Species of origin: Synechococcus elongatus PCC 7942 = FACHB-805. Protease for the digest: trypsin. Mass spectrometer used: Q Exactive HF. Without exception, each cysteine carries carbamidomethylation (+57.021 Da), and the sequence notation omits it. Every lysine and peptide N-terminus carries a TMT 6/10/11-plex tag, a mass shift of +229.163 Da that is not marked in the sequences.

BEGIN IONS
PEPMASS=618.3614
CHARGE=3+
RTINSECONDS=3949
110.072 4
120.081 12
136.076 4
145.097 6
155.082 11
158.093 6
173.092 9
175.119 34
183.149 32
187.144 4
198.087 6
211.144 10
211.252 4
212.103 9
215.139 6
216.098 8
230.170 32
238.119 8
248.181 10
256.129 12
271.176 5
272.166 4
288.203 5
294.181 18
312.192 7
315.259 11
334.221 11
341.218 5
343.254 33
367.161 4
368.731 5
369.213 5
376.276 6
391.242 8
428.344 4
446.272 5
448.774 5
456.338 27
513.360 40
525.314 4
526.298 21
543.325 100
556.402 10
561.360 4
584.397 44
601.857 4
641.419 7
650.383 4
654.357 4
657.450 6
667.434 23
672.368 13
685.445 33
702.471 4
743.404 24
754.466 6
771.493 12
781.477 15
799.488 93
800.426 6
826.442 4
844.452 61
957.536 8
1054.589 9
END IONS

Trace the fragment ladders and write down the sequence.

For the precursor at m/z 618.3614 in charge state 3+, the neutral mass is 1852.062 Da.

y series, C-terminal end first, starting from the mass of water plus a proton (19.018):
y1 175.119: +156.101 = R
y2 288.203: +113.084 = L/I
y4 446.272: +158.069 = a gap that may be A + S, or G + T (this step gives no order)
y5 543.325: +97.053 = P
y6 672.368: +129.043 = E
y7 743.404: +71.036 = A
y8 844.452: +101.048 = T
y9 957.536: +113.084 = L/I
y10 1054.589: +97.053 = P
What remains between the final y ion and the whole peptide (MH+)? 798.48 = a gap, not read here

From the N-terminus, the b series, with one proton (1.007) as its origin:
b1 343.254: +342.247 = L/I with the terminal +229.16
b2 456.338: +113.084 = L/I
b3 513.360: +57.022 = G
b4 584.397: +71.037 = A
b5 685.445: +101.048 = T
b6 799.488: +114.043 = N

Sequence with mass gaps: LLGATNPLTAEP[158.069]LR. Any L could be I.

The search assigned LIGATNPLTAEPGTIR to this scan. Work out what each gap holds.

Gap 158.069 -> GT (158.069)
The peptide's calculated mass is 1852.062 Da.

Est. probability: 0.99
Peak annotations:
145.097,internal-AT-28
155.082,internal-PG
158.093,y1-17
173.092,internal-AT
175.119,y1
183.149,internal-PL-28
187.144,internal-LT-28
198.087,internal-TN-18
211.144,internal-PL
212.103,internal-NP
215.139,internal-LT
216.098,internal-TN
230.170,cleaved tag
238.119,internal-PGT-18
256.129,internal-PGT
271.176,y2-17
272.166,y5^2+
288.203,y2
294.181,internal-PLT-18
312.192,internal-PLT
315.259,a1
343.254,b1
369.213,internal-PGTI
428.344,a2
446.272,y4
456.338,b2
513.360,b3
525.314,y5-18
526.298,y5-17
543.325,y5
556.402,a4
584.397,b4
654.357,y6-18
657.450,a5
667.434,b5-18
672.368,y6
685.445,b5
743.404,y7
771.493,a6
781.477,b6-18
799.488,b6
826.442,y8-18
844.452,y8
957.536,y9
1054.589,y10